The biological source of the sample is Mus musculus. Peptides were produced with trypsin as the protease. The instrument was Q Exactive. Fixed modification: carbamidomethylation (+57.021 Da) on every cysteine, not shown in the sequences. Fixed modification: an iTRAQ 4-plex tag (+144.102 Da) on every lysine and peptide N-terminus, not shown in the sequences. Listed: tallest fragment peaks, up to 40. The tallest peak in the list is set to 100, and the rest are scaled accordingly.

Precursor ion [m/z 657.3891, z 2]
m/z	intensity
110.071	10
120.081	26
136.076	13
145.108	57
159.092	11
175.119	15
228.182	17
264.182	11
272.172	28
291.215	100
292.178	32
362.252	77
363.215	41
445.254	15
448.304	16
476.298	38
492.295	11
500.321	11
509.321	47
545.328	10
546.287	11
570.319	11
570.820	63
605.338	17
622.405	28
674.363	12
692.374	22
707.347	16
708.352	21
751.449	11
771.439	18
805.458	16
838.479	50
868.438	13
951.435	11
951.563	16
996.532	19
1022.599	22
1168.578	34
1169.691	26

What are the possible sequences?
FAISELFAK
Confidence in the match: confident

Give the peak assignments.
120.081	Imm-F
145.108	cleaved tag
264.182	a1
291.215	y1
292.178	b1
362.252	y2
363.215	b2
448.304	a3
476.298	b3
492.295	y3-NH3
509.321	y3
622.405	y4
674.363	b5-H2O
692.374	b5
751.449	y5
805.458	b6
838.479	y6
951.563	y7
1022.599	y8